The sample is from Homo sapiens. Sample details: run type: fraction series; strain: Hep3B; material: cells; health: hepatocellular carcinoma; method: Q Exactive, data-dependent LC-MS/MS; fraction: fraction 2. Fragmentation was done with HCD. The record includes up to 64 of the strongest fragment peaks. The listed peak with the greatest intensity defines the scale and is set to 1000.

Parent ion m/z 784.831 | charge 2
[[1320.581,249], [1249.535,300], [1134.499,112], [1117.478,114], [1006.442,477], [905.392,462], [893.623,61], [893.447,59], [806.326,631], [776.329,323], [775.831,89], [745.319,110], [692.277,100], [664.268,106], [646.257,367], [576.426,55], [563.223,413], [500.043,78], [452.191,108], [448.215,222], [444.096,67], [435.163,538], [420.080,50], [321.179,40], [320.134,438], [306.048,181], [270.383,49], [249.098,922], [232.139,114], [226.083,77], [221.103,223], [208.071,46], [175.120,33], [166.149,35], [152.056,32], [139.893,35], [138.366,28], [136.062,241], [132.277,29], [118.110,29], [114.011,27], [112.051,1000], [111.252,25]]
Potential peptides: {"[Gln->pyro-Glu]-QHADQTVNEDSEGR": 0.99}
PTMs: cyclisation to pyroglutamate on the N-terminus; Formula: C61H93N21O28; Matched intensity: 74%; From protein: Bile acid receptor (NR1H4, Q96RI1); Taxon: Homo sapiens
Explained peaks:
mz,ion
175.120,y1
221.103,a2
232.139,y2
249.098,b2
320.134,b3
435.163,b4
448.215,y4
452.191,int(HADQ)
563.223,b5
646.257,b6-H2O
664.268,b6
692.277,y6
745.319,b7-H2O
775.831,precursor-H2O++
776.329,precursor-NH3++
806.326,y7
905.392,y8
1006.442,b9
1117.478,y10-NH3
1134.499,y10
1249.535,y11
1320.581,y12